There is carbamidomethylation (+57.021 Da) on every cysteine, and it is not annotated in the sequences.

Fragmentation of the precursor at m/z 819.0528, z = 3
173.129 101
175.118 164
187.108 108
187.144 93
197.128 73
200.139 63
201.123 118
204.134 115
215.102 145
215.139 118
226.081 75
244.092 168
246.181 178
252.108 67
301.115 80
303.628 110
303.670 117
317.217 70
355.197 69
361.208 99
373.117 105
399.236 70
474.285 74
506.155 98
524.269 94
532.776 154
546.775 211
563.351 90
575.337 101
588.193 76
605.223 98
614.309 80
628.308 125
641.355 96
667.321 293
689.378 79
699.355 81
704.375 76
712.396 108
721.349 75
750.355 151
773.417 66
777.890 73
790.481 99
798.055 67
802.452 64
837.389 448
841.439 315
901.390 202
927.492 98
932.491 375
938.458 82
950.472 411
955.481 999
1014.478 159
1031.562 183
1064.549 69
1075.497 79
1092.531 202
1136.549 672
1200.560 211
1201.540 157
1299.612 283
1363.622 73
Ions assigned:
* 955.481 = b8
* 1136.549 = y9-CH4SO
* 837.389 = y7-CH4SO
* 950.472 = y8-CH4SO
* 841.439 = b7
* 667.321 = y5
* 1299.612 = y10-CH4SO
* 546.775 = b9^2+
* 1200.560 = y9
* 1092.531 = b9
* 901.390 = y7
* 175.118 = y1
* 1014.478 = y8
* 750.355 = y6-CH4SO
* 628.308 = b10^2+
* 712.396 = b6
* 927.492 = a8
* 641.355 = b5
* 938.458 = b8-NH3
* 1075.497 = b9-NH3
* 721.349 = b11^2+
* 1363.622 = y10
* 777.890 = b12^2+
* 399.236 = b3
* 1064.549 = a9
Suggested sequence: RLEIEAENHYWLSM(ox)PYMTR
Reliability: 0.98
Cleavages seen: 11 of 18
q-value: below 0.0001
From protein: Large ribosomal subunit protein mL63 (MRPL57, Q9BQC6)
Residues: 38-56
Organism: Homo sapiens
Measured neutral mass: 2454.137 Da
Order taken from the database: R1-E3, I4-E5, S13-M14, P15-T18

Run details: Species in the dataset: Caenorhabditis elegans and Homo sapiens. Worm lysates were used for GFP-Trap or UV-crosslinked biotinylated-probe mRNA pull-down. Bound proteins were digested on-bead with the iST kit (trypsin) and measured label-free on a Q Exactive HF. Peptides were produced with trypsin as the protease. Peptides were fragmented with HCD and the spectra were recorded on Q Exactive HF.